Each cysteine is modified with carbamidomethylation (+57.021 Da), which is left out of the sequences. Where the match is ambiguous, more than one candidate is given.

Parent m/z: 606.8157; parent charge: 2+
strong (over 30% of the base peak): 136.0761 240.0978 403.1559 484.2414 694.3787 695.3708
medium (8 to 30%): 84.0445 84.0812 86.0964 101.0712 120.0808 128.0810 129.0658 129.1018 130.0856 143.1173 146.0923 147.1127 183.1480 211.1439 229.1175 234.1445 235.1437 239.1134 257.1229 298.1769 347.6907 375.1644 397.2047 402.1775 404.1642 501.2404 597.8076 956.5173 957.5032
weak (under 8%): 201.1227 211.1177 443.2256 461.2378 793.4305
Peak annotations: {"immonium Q-NH3": 84.0445, "immonium K-NH3": 84.0812, "immonium L/I": 86.0964, "a1": 101.0712, "y1-H2O": 129.1018, "y1-NH3": 130.0856, "immonium Y": 136.0761, "y1": 147.1127, "PI-CO internal": 183.1480, "IS internal": 201.1227, "PI internal": 211.1439, "y2": 234.1445, "b2-H2O": 239.1134, "b2-NH3": 240.0978, "b2": 257.1229, "PIS internal": 298.1769, "y6²⁺": 347.6907, "y3": 397.2047, "b3-H2O": 402.1775, "b3-NH3": 403.1559, "PISY internal": 461.2378, "y4": 484.2414, "b4-H2O": 501.2404, "precursor-H2O²⁺": 597.8076, "y6": 694.3787, "y7": 793.4305, "y8": 956.5173}
Sequence: QQYVPISYSK, probability 0.99
Modified residues: none
Monoisotopic mass: 1211.6186 Da
Precursor error: -1.5 ppm
Cleavages seen: 7 of 9
Source protein: Transcription elongation factor SPT6 (SPT6, P23615)
Protein positions: 1211-1220
Organism: Saccharomyces cerevisiae
Order not shown by the fragments: P5-I6

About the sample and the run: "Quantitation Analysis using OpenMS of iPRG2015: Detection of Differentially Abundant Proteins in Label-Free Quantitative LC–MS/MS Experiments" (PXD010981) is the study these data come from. Organism: Saccharomyces cerevisiae. Recorded for this sample: strain: S288c (ATCC 204508); material: tryptic digest of whole cells with spiked-in protein digests; spike-in mixture: sample 1. Protein digestion was performed with trypsin. Mass spectrometer: Q Exactive. Fragmentation method: HCD.